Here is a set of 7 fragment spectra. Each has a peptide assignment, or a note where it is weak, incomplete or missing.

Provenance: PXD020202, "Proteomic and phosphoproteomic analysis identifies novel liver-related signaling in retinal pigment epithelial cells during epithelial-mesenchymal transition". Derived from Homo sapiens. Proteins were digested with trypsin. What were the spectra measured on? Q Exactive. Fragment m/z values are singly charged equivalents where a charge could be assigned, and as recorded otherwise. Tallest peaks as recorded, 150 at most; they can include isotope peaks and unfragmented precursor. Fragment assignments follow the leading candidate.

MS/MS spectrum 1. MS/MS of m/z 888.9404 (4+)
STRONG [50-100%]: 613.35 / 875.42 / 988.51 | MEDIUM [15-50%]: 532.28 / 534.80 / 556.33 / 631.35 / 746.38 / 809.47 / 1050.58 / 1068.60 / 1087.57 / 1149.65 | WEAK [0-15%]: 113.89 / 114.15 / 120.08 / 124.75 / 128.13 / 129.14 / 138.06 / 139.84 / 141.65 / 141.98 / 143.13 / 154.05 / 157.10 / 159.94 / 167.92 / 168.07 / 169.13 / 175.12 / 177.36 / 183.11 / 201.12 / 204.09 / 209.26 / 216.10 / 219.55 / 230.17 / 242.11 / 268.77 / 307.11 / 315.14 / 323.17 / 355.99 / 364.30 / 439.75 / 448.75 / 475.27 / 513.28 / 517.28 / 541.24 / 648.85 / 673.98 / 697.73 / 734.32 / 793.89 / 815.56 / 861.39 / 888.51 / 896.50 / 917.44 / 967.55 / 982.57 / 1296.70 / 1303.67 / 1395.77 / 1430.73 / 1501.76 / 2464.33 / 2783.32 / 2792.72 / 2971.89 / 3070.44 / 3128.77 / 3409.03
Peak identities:
120.08 imm F
128.13 reporter ion
129.14 reporter ion
175.12 y1
183.11 int TV-H2O
201.12 int TV
216.10 int QS
230.17 tag ion
532.28 y5
556.33 b3
613.35 b4
631.35 y6
746.38 y7
809.47 b6
875.42 y8
896.50 b7
967.55 b8
988.51 y9
1050.58 b9-H2O
1068.60 b9
1087.57 y10
1149.65 b10-H2O
1296.70 b11
1395.77 b12
1430.73 y13
1501.76 y14
Potential peptides:
1. [TMT6plex]-TPQGPVSATVEVSS[Phospho]PTGFAQSQVLEDVSQAAR (0.75)
2. [TMT6plex]-TPQGPVSATVEVS[Phospho]SPTGFAQSQVLEDVSQAAR (0.15)
3. [TMT6plex]-TPQGPVSATVEVSSPT[Phospho]GFAQSQVLEDVSQAAR (0.10)

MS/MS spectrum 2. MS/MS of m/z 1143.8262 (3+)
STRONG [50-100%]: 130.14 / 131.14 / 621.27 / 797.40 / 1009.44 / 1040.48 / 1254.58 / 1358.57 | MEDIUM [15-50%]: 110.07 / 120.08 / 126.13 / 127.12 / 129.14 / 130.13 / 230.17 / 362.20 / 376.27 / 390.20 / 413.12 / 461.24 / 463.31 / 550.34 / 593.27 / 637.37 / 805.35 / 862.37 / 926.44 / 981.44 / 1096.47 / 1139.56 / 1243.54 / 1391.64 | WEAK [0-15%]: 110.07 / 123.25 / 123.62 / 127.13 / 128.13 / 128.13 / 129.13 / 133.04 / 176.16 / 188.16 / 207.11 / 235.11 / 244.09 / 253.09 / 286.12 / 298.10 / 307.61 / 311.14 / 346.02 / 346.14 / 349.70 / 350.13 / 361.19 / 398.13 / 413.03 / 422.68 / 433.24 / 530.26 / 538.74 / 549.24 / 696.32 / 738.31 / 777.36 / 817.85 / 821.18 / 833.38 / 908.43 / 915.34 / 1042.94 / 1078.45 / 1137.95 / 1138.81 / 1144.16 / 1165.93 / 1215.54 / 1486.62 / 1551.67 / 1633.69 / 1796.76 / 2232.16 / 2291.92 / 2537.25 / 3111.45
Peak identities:
110.07 imm H
120.08 imm F
126.13 reporter ion
127.12 reporter ion
127.13 reporter ion
128.13 reporter ion
128.13 reporter ion
129.13 reporter ion
129.14 reporter ion
130.13 reporter ion
130.14 reporter ion
131.14 reporter ion
133.04 imm C(cam)
207.11 int FS-CO
230.17 tag ion
235.11 int FS
244.09 int DQ
253.09 int HD
298.10 int C[Carbamidomethyl]H
350.13 int SFD
362.20 a1
376.27 y1
390.20 b1
413.12 int C[Carbamidomethyl]HD
433.24 a2
461.24 b2
463.31 y2
550.34 y3
593.27 a3
621.27 b3
637.37 y4
696.32 y10++
777.36 a5
797.40 y5
805.35 b5
862.37 b6
908.43 y6-H2O
926.44 y6
981.44 a7
1009.44 b7
1040.48 y7
1078.45 b8-H2O
1096.47 b8
1139.56 y8
1215.54 a9
1243.54 b9
1254.58 y9
1358.57 b10
1391.64 y10
1486.62 b11
1551.67 y11
1633.69 b12
1796.76 y14
Potential peptides:
1. [TMT6plex]-C[Carbamidomethyl]AC[Carbamidomethyl]PSGFSFDQFSSAC[Carbamidomethyl]HDVNEC[Carbamidomethyl]SSSK[TMT6plex] (0.99)
Calculated monoisotopic mass: 3428.4572 Da | Error: -0.1 ppm | Order not fixed by the main ion series: P4-S5, S13-A15

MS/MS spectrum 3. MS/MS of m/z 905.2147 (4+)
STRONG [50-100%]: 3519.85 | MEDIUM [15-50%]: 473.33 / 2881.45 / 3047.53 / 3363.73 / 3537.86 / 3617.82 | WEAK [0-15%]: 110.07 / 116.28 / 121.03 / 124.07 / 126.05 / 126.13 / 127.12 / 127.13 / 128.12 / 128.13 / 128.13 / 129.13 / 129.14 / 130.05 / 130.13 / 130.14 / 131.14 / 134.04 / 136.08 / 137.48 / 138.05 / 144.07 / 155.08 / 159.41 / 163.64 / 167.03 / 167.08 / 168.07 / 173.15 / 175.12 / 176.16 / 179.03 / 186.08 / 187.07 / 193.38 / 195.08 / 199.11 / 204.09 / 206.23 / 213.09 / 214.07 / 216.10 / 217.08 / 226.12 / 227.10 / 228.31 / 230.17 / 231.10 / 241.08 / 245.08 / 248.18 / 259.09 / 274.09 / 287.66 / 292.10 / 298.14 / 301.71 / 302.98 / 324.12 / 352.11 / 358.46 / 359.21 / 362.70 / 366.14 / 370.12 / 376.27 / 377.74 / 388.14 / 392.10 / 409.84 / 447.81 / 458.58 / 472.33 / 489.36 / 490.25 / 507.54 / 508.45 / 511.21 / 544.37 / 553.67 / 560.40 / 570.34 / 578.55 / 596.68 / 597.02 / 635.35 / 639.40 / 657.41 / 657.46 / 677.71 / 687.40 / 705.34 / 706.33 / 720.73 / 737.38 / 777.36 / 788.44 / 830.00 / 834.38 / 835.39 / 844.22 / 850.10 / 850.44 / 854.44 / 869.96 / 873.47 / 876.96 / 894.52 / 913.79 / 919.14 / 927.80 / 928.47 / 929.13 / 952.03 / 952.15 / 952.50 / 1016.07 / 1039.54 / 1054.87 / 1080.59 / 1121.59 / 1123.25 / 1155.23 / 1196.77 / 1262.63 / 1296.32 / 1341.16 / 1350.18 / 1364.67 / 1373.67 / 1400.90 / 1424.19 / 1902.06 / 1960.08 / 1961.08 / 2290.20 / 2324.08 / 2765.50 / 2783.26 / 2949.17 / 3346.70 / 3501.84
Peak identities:
126.13 reporter ion
127.12 reporter ion
127.13 reporter ion
128.12 reporter ion
128.13 reporter ion
128.13 reporter ion
129.13 reporter ion
129.14 reporter ion
130.13 reporter ion
130.14 reporter ion
131.14 reporter ion
230.17 tag ion
359.21 b1
370.12 int EEE-H2O
376.27 y1
388.14 int EEE
473.33 y2
490.25 b2
639.40 y4-H3PO4
706.33 b4
737.38 y4
777.36 b5
1196.77 y7-H3PO4
2324.08 b16
2881.45 b19
3047.53 b21-H3PO4
3617.82 precursor
Potential peptides:
1. [TMT6plex]-EMTDATNEEETEIK[TMT6plex]EDTK[TMT6plex]VPS[Phospho]PK[TMT6plex] (0.55)
2. [TMT6plex]-EMTDATNEEETEIK[TMT6plex]EDT[Phospho]K[TMT6plex]VPSPK[TMT6plex] (0.35)

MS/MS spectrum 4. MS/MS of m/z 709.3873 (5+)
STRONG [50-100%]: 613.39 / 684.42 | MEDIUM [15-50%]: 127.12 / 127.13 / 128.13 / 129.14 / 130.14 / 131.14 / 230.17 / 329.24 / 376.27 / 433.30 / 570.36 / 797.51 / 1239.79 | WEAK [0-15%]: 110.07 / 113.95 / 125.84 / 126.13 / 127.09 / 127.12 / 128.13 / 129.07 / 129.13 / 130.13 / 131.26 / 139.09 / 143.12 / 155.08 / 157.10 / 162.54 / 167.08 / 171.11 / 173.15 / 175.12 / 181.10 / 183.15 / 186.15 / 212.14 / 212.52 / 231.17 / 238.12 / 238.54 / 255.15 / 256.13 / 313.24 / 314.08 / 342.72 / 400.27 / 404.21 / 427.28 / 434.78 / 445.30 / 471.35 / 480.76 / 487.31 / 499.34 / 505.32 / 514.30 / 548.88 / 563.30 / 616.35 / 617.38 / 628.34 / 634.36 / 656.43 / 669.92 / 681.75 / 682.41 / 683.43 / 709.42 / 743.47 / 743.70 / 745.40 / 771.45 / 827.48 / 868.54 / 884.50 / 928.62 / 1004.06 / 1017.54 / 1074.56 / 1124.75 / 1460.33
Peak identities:
126.13 reporter ion
127.09 int PG-CO
127.12 reporter ion
127.12 reporter ion
127.13 reporter ion
128.13 reporter ion
128.13 reporter ion
129.13 reporter ion
129.14 reporter ion
130.13 reporter ion
130.14 reporter ion
131.14 reporter ion
143.12 int AV-CO
155.08 int PG
157.10 int VG
171.11 int AV
230.17 tag ion
231.17 tag ion isotope
238.12 int PGT-H2O
256.13 int PGT
329.24 b1
376.27 y1
400.27 b2
427.28 int SK[TMT6plex]-H2O
445.30 int SK[TMT6plex]
471.35 a3
480.76 y6++
487.31 y2-H2O
499.34 b3
505.32 y2
613.39 b4
616.35 y3-H2O
617.38 int TASK[TMT6plex]
634.36 y3
656.43 a5
684.42 b5
745.40 y4-NH3
771.45 int PGTASK[TMT6plex]
797.51 b6
868.54 b7
1017.54 y7
1074.56 y8
Potential peptides:
1. [TMT6plex]-VAVNALAVGEPGTASK[TMT6plex]PAS[Phospho]PIGGPTQEEK[TMT6plex] (0.70)
2. [TMT6plex]-VAVNALAVGEPGTAS[Phospho]K[TMT6plex]PASPIGGPTQEEK[TMT6plex] (0.10)
3. [TMT6plex]-VAVNALAVGEPGT[Phospho]ASK[TMT6plex]PASPIGGPTQEEK[TMT6plex] (0.05)

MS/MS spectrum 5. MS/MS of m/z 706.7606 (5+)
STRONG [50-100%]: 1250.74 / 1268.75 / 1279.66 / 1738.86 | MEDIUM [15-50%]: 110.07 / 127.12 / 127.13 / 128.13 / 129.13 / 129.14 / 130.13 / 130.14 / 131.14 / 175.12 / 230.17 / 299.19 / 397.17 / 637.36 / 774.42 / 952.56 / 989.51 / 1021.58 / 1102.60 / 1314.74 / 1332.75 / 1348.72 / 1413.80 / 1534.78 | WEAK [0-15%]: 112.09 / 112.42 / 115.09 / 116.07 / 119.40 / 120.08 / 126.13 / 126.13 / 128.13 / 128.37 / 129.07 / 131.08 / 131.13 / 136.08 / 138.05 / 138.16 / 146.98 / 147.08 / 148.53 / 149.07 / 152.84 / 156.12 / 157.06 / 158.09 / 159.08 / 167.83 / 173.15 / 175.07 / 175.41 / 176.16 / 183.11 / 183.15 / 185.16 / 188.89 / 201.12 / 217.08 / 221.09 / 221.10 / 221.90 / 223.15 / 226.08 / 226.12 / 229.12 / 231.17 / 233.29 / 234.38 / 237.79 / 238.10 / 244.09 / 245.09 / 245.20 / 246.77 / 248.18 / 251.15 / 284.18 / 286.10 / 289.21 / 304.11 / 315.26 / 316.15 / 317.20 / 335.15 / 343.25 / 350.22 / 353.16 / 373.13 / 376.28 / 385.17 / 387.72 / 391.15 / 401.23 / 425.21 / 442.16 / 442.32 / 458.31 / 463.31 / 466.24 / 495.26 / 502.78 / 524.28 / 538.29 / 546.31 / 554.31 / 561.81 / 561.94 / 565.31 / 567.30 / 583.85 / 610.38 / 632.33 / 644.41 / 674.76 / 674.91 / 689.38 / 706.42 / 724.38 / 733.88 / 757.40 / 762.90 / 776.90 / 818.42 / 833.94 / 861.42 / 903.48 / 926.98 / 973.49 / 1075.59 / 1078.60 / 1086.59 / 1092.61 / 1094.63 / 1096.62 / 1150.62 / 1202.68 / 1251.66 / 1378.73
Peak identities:
110.07 imm H
112.09 imm R-NH3
126.13 reporter ion
126.13 reporter ion
127.12 reporter ion
127.13 reporter ion
128.13 reporter ion
128.13 reporter ion
129.13 reporter ion
129.14 reporter ion
130.13 reporter ion
130.14 reporter ion
131.13 reporter ion
131.14 reporter ion
136.08 imm Y
158.09 y1-NH3
175.12 y1
230.17 tag ion
231.17 tag ion isotope
286.10 int SSE-H2O
304.11 int SSE
316.15 int EVS
335.15 int SQH-H2O
350.22 int HVI
353.16 int SQH
387.72 y6++
391.15 int SSSE
401.23 b2
425.21 y3
466.24 int ISQH
495.26 y8++
502.78 b7-NH3++
524.28 y4
538.29 b3
567.30 b8-NH3++
637.36 b4
724.38 b11-H2O++
757.40 y6-NH3
774.42 y6
776.90 b12++
861.42 b14-NH3++
989.51 y8
1021.58 b7
1102.60 y9
1150.62 b8
1251.66 a9
1279.66 b9
1378.73 b10
1534.78 b12-H2O
1738.86 b14
Potential peptides:
1. [TMT6plex]-GNHVIRDEEVSSADISSSSEVISQHLVSYR (0.99)
Calculated monoisotopic mass: 3528.7648 Da | Error: +0.5 ppm | Order not fixed by the main ion series: G1-N2, I5-D7, A13-D14, I15-V21, S23-Q24, H25-L26, S28-Y29

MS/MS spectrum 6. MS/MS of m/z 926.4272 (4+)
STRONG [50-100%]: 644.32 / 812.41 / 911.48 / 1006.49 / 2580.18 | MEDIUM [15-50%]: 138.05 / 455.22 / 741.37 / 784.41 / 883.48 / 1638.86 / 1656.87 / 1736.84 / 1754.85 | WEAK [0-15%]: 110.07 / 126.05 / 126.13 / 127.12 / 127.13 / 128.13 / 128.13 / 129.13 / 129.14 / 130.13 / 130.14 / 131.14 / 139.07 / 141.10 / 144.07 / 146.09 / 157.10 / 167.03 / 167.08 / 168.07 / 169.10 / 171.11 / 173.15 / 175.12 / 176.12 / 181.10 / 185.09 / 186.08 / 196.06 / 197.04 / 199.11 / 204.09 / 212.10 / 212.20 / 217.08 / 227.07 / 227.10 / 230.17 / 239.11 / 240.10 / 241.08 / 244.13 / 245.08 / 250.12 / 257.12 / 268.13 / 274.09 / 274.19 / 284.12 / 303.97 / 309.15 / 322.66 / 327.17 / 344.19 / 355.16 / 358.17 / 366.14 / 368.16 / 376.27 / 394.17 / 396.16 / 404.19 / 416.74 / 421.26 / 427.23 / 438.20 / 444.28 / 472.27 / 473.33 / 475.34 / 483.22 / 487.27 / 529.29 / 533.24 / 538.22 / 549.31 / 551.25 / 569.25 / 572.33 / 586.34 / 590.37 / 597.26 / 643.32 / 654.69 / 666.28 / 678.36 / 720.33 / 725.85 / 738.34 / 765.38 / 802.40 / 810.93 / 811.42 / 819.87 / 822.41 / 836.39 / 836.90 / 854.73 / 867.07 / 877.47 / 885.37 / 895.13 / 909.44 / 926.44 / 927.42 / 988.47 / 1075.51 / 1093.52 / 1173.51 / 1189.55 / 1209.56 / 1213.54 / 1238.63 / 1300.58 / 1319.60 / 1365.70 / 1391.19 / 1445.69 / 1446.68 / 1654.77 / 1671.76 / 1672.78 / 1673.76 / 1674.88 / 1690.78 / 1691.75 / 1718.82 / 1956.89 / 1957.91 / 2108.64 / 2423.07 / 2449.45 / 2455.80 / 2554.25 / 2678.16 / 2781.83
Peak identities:
126.13 reporter ion
127.12 reporter ion
127.13 reporter ion
128.13 reporter ion
128.13 reporter ion
129.13 reporter ion
129.14 reporter ion
130.13 reporter ion
130.14 reporter ion
131.14 reporter ion
141.10 int PA-CO
157.10 int PS-CO
167.08 int PS-H2O
169.10 int PA
171.11 int AV
175.12 y1
176.12 y1 isotope
181.10 int PT-H2O
185.09 int PS
199.11 int PT
217.08 int SE
227.10 int PE
230.17 tag ion
257.12 int QQ
274.19 y2
284.12 int DPA
309.15 int PTQ-H2O
327.17 int PTQ
355.16 int PEQ
358.17 int TQQ
421.26 y3
444.28 a3
455.22 y8++
472.27 b3
483.22 int PEQQ
529.29 b4
549.31 y4
569.25 int PADPST
597.26 int PEQQN
644.32 b5
678.36 y5
741.37 b6
765.38 y6
784.41 a7
812.41 b7
822.41 y7
836.39 y15-H3PO4++
883.48 a8
885.37 y15++
909.44 y8
911.48 b8
988.47 y9-H2O
1006.49 y9
1075.51 y10-H3PO4
1189.55 y11-H3PO4
1365.70 b12
1671.76 y15-H3PO4
1956.89 y18-H3PO4
Potential peptides:
1. [TMT6plex]-GGQGDPAVPTQQPADPSTPEQQNS[Phospho]PSGSEQFVR (0.98)
Calculated monoisotopic mass: 3701.6798 Da | Error: -0.0 ppm | Order not fixed by the main ion series: G1-Q3, P9-Q12, P13-T18, P19-S24

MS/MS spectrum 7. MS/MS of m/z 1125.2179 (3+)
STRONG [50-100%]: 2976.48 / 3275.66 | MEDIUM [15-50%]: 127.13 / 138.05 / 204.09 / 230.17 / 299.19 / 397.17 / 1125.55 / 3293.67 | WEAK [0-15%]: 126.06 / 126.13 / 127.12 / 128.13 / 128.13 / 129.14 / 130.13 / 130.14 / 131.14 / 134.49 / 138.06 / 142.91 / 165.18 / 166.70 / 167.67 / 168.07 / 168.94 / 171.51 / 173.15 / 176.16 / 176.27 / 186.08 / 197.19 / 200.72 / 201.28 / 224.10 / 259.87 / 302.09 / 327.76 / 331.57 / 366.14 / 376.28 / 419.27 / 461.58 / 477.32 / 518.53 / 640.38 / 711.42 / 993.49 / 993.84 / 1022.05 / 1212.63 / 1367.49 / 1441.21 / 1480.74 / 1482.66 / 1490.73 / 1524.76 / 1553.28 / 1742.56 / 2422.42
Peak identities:
126.13 reporter ion
127.12 reporter ion
127.13 reporter ion
128.13 reporter ion
128.13 reporter ion
129.14 reporter ion
130.13 reporter ion
130.14 reporter ion
131.14 reporter ion
230.17 tag ion
376.28 y1
397.17 b1
477.32 y2
640.38 y3
711.42 y4
1022.05 y16++
1212.63 y11
1480.74 y26-NH3++
Potential peptides:
1. [TMT6plex]-S[Phospho]PPSTGSTYGSSQK[TMT6plex]EESAASGGAAYTK[TMT6plex] (0.90)
Calculated monoisotopic mass: 3372.6331 Da | Error: -0.4 ppm | Order not fixed by the main ion series: P2-S11, S12-E16, S17-A23